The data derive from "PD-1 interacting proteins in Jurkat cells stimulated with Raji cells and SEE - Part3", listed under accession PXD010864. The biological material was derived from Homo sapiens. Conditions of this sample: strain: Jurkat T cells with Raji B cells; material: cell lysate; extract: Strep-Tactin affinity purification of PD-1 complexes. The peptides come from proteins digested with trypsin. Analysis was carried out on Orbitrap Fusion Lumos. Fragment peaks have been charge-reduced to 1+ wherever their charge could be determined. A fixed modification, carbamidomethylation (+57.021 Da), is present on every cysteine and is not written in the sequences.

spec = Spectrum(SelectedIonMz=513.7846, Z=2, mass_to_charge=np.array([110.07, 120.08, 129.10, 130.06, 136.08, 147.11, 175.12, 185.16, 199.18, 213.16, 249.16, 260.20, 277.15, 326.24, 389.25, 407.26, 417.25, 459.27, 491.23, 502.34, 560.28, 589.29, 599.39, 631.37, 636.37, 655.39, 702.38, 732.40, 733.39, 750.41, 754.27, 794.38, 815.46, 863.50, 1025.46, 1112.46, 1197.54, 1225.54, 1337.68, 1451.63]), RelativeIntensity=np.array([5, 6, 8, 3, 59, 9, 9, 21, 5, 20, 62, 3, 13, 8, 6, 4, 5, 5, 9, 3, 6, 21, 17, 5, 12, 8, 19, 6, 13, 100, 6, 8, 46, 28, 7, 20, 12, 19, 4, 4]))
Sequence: YLNTQFIK
Conf.: 99%
Other candidates: none found
Monoisotopic mass: 1025.5546 Da; Precursor mass error: +0.1 ppm; Matched intensity: 53%; Cleavages seen: 6 of 7; Protein match: Cullin-2 (CUL2, Q13617); Residues: 107-114; Species: Homo sapiens; Observed mass: 1025.555 Da; Residues whose order the peaks leave open: T4-Q5
Ions assigned: y(1) +K 147.11; y(2) +I 260.20; y(3) +F 407.26; y(5) +TQ 636.37; y(6) +N 750.41; y(7) +L 863.50; b(2) +YL 277.15; y(1)-H2O 129.10; y(6)-H2O 732.40; y(6)-NH3 733.39; a(2) 249.16; NTQF internal 491.23; immonium F 120.08; immonium Y 136.08